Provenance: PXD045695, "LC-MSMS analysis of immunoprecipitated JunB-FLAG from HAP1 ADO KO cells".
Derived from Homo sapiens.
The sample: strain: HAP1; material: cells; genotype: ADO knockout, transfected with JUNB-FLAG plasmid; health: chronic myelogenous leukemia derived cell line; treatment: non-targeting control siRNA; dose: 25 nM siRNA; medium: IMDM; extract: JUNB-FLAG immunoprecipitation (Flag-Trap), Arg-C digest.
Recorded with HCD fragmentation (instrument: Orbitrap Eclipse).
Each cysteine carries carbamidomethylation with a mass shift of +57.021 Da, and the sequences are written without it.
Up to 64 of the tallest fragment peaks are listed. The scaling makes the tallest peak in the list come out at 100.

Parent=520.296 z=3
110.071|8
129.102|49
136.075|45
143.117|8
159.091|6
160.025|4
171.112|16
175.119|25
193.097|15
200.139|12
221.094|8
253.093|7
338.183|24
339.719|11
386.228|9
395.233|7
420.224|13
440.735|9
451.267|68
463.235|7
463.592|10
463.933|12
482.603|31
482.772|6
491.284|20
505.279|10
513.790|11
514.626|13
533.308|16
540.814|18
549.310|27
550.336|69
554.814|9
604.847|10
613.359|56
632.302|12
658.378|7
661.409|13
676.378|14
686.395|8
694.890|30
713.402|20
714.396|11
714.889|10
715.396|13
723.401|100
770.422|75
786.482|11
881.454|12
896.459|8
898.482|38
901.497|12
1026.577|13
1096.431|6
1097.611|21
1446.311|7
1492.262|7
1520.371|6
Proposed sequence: LGYKAKQGYVIYR (confident)
Share of listed intensity explained: 76%
Bonds covered: 12 of 12
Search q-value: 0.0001
Organism: Homo sapiens
Precursor neutral mass: 1557.866 Da
Assigned peaks: imm. Y at 136.075; a2 at 143.117; b2 at 171.112; y1 at 175.119; int(GY-28) at 193.097; int(KA) at 200.139; int(GY) at 221.094; y2 at 338.183; b7-18^2 at 386.228; b7^2 at 395.233; int(GYKA) at 420.224; y3 at 451.267; y11^3 at 463.592; y12^3 at 482.603; b9^2 at 505.279; y8^2 at 513.790; prec-17^3 at 514.626; b5 at 533.308; y9^2 at 549.310; y4 at 550.336; b10^2 at 554.814; y10-17^2 at 604.847; y10^2 at 613.359; b6 at 661.409; y11^2 at 694.890; y5 at 713.402; y12-17^2 at 714.889; y12-17^2 13C at 715.396; y12^2 at 723.401; y6 at 770.422; y7-17 at 881.454; y7 at 898.482; y8 at 1026.577; y9 at 1097.611